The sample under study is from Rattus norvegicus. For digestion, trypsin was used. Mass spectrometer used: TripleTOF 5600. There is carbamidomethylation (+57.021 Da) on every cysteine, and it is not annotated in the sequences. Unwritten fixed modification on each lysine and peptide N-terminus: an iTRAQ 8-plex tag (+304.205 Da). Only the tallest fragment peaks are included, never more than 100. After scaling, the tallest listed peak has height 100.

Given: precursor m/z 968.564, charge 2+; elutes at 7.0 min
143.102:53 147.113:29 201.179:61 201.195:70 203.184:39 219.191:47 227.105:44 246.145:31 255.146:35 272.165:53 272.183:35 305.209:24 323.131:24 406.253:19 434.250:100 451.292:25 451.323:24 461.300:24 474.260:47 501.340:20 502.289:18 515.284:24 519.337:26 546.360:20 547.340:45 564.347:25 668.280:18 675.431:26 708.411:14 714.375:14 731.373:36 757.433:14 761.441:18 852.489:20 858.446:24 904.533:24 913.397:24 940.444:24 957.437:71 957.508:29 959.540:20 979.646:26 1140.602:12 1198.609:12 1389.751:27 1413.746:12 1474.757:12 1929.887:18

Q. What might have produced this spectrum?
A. ELKPEQETTPR
Est. probability: 99%

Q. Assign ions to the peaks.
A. b1 = 434.25 | y4 = 474.26 | b2 = 547.34 | y6 = 731.37 | y2-NH3 = 255.15 | y9 = 1389.75 | b3 = 979.65 | a2 = 519.34 | y8-NH3 = 940.44 | intact tag = 305.21 | prec-H2O++ = 959.54 | a1 = 406.25

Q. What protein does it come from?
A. Band 4.1-like protein 1 (Epb41l1, Q9WTP0), residues 481 to 491.